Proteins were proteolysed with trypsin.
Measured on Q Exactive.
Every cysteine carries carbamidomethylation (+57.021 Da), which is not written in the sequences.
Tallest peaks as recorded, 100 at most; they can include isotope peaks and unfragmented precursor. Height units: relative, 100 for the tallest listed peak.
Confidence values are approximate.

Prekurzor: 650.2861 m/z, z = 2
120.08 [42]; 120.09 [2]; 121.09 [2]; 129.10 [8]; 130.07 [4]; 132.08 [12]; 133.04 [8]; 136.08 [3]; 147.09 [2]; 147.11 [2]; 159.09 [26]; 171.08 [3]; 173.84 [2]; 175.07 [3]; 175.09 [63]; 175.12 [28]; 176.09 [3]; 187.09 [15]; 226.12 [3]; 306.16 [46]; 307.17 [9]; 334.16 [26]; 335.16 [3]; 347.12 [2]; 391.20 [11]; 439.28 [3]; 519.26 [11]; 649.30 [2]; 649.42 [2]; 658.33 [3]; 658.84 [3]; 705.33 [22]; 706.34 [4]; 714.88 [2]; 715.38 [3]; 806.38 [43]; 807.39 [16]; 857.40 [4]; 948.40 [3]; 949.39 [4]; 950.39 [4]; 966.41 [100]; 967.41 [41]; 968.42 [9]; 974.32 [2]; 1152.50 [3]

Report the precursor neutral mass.
Neutral mass: 1298.558 Da; formula: (m/z − 1.00728) × 2.

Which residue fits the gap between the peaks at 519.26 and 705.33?
That is a gap of 186.07, so it matches tryptophan (W) (residue mass 186.08).

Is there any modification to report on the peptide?
No.

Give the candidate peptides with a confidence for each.
FWCTWQTDR - near certain, 99%

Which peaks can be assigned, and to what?
966.41 y(7), 306.16 a(2), 806.38 y(6), 120.08 F immonium, 967.41 y(7) 13C, 175.12 y(1), 159.09 W immonium, 334.16 b(2), 705.33 y(5), 807.39 y(6) 13C, 519.26 y(4), 391.20 y(3), 307.17 a(2) 13C, 968.42 y(7) 13C2, 133.04 C(cam) immonium, 950.39 y(7)-NH3 13C, 706.34 y(5) 13C, 949.39 y(7)-NH3, 1152.50 y(8), 948.40 y(7)-H2O, 335.16 b(2) 13C, 347.12 int. WC, 121.09 F immonium 13C

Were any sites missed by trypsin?
Zero.

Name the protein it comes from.
Oil body-associated protein 2A (OBAP2A, Q941A4), residues 154 to 162; it is shared, with other genes numbering 1.